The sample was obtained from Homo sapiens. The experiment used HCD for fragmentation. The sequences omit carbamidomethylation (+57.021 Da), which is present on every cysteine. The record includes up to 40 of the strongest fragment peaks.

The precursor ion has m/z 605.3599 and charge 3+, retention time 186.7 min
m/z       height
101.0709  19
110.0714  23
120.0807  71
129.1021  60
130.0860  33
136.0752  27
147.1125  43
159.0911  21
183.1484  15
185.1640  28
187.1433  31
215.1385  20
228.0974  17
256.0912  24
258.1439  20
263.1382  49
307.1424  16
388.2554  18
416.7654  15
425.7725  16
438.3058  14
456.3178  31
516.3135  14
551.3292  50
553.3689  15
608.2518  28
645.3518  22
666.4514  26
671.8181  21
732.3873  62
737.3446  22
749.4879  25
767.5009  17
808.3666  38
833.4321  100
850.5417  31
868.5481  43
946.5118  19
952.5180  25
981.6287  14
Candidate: KLLTPITTLTSEQIQK
Certainty: high
Modified residues: none; Molecular formula: C81H144N20O26; Precursor mass error: +1.0 ppm; Explained intensity: 59%; Bonds covered: 11 of 15; Source protein: Collagen alpha-3(VI) chain (COL6A3, P12111); Position in protein: 1403-1418; Observed mass: 1813.058 Da; Residues whose order the peaks leave open: K1-T4, I14-Q15
Annotation:
101.0709 → immonium Q
129.1021 → y(1)-H2O+
130.0860 → y(1)-NH3+
147.1125 → y(1)+
187.1433 → internal LT-CO
215.1385 → internal LT
258.1439 → y(2)-NH3+
388.2554 → y(3)+
425.7725 → b(8)-H2O++
438.3058 → b(4)-H2O+
456.3178 → b(4)+
516.3135 → y(4)+
553.3689 → b(5)+
645.3518 → y(5)+
666.4514 → b(6)+
732.3873 → y(6)+
749.4879 → b(7)-H2O+
767.5009 → b(7)+
833.4321 → y(7)+
850.5417 → b(8)-H2O+
868.5481 → b(8)+
946.5118 → y(8)+
981.6287 → b(9)+